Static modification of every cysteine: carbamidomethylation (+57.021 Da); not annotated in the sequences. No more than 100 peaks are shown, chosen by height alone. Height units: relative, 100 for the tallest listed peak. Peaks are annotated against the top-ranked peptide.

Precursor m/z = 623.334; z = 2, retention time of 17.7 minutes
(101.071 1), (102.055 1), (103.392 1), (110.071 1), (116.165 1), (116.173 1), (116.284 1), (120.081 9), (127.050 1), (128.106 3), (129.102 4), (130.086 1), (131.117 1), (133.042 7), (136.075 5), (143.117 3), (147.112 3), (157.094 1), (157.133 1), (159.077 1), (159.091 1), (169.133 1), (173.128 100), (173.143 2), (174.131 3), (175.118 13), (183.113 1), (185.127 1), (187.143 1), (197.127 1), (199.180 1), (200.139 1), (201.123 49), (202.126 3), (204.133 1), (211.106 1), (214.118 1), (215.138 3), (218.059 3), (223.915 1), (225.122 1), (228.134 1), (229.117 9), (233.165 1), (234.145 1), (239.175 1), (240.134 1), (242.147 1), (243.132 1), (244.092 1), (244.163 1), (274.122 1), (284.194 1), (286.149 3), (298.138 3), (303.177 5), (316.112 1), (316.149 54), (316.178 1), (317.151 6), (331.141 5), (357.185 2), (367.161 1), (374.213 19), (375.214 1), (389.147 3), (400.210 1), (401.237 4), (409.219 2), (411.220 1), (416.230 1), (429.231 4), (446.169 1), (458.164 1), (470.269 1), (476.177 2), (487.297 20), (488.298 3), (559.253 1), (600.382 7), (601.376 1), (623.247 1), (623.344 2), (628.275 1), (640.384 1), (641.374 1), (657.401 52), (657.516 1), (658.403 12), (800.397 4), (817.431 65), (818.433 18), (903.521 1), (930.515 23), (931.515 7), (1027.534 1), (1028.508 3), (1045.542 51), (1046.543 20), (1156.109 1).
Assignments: y1+ +R (175.118), y2+ +Q (303.177), y3+ +A (374.213), y4+ +L (487.297), y5+ +L (600.382), y6+ +G (657.401), y7+ +C (817.431), y7++ (409.219), y8+ +L (930.515), y9+ +D (1045.542), b2+ +SI (201.123), b3+ +D (316.149), b4+ +L (429.231), y2-NH3+ (286.149), y3-NH3+ (357.185), y4-NH3+ (470.269), y9-H2O+ (1027.534), y9-NH3+ (1028.508), b2-H2O+ (183.113), b3-H2O+ (298.138), b4-H2O+ (411.220), b6-H2O+ (628.275), a2+ (173.128), a4+ (401.237), internal LA-CO (157.133), internal LA (185.127), internal CG (218.059), internal ID (229.117), internal LC (274.122), internal GLL (284.194), internal LCG (331.141), internal DLC (389.147), internal DLCG (446.169), imm(Q) (101.071), imm(C(cam)) (133.042), a2+ isotope (174.131), b2+ isotope (202.126), b3+ isotope (317.151), y3+ isotope (375.214), y4+ isotope (488.298), y6+ isotope (658.403), y7+ isotope (818.433), y8+ isotope (931.515), y9+ isotope (1046.543)
Best hit: SIDLCGLLAQR
Est. probability: 99%
Mods: only the fixed ones
Chemical formula: C52H92N16O17S
Monoisotopic mass: 1244.6547 Da
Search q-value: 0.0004
Protein match: Protein pirA (pirA, Q6UK63)
Protein's organism: Dictyostelium discoideum
Neutral mass: 1244.653 Da

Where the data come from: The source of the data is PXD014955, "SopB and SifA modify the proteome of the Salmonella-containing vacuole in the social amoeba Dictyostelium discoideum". The study covers Dictyostelium discoideum and Salmonella enterica subsp. enterica serovar Typhimurium str. 14028S. Digestion enzyme: trypsin. Tandem mass spectra were obtained on Q Exactive by means of HCD fragmentation.